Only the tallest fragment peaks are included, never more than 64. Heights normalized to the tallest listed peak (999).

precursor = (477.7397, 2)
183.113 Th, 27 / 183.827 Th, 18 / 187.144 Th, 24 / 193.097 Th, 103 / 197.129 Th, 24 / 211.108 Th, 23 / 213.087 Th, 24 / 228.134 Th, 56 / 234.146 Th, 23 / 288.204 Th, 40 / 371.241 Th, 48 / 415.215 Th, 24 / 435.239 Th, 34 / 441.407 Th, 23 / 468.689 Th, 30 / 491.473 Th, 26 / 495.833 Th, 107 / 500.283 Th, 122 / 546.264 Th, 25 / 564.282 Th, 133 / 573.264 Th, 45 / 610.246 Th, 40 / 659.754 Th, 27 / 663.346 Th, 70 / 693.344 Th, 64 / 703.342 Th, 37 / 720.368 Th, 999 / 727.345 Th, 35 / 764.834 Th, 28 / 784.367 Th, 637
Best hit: AVGYEM[+15.9949]IR
Confidence in the match: 0.99
Modifications: oxidation on M6
Precursor mass error: +0.8 ppm
Bond coverage: 5 of 7
Protein match: DUF721 domain-containing protein (CT2287, Q8KA82)
Species: Chlorobaculum tepidum
Precursor neutral mass: 953.465 Da
Residues whose order the peaks leave open: A1-V2, I7-R8
Peak identities: y2 +IR = 288.204; y3 +M[+15.9949] = 435.239; y4 +E = 564.282; y5 +Y = 727.345; y6 +G = 784.367; b3 +AVG = 228.134; y3-CH4SO = 371.241; y4-CH4SO = 500.283; y5-CH4SO = 663.346; y6-CH4SO = 720.368

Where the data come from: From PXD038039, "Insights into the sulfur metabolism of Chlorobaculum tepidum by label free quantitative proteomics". The sample analysed here came from Chlorobaculum tepidum TLS. The sample: material: extracellular sulfur globules; time: 40 hours post incubation. Digestion enzyme: trypsin. Fragmentation technique: HCD.